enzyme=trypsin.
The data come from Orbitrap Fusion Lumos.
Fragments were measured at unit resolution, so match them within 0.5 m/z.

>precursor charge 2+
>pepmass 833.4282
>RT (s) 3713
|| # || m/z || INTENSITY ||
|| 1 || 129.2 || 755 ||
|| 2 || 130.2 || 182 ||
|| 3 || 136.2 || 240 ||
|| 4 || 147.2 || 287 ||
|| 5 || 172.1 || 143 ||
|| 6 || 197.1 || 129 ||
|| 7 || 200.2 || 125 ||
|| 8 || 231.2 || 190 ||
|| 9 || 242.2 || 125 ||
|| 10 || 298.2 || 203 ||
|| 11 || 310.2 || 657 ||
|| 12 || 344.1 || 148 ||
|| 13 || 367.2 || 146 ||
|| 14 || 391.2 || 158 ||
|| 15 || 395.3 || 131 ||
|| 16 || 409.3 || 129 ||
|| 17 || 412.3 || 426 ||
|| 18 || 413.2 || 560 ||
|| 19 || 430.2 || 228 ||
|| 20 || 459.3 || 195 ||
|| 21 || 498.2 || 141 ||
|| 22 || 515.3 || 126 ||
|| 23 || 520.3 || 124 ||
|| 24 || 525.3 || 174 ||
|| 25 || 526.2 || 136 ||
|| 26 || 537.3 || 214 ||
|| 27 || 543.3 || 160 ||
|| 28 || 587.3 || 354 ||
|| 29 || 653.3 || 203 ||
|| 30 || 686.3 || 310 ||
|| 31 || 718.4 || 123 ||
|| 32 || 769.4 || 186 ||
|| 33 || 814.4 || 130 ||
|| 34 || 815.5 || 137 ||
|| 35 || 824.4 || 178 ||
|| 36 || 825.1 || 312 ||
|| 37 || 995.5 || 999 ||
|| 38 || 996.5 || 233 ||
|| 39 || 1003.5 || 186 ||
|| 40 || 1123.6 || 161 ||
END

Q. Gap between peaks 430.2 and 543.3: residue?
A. Spacing 113.1 -> leucine or isoleucine (L/I), residue mass 113.1.

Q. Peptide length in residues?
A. Number of residues: 14.

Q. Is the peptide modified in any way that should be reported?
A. No, nothing to report.

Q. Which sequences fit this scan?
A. QADDLKPVFDQVYK
Est. probability: 0.99

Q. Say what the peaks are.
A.
- y1-H2O, 129.2
- immonium Y, 136.2
- y1, 147.2
- a2, 172.1
- b2, 200.2
- b3-NH3, 298.2
- y2, 310.2
- y3-H2O, 391.2
- y3, 409.3
- b4-H2O, 412.3
- b4-NH3, 413.2
- b4, 430.2
- y8++, 498.2
- a5, 515.3
- y4-NH3, 520.3
- b5-H2O, 525.3
- y4, 537.3
- b5, 543.3
- b6-H2O, 653.3
- y13++, 769.4
- prec-H2O++, 824.4
- y8, 995.5
- y9, 1123.6

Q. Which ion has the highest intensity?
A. The ion y8 gives the peak at m/z 995.5; it corresponds to the last 8 residues (PVFDQVYK), charge 1+.

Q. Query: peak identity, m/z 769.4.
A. Ion: y13++. m/z: 769.4. Corresponds to the last 13 residues (ADDLKPVFDQVYK), charge 2+.

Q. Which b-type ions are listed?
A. b2, b4 and b5.

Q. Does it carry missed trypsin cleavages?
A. Zero.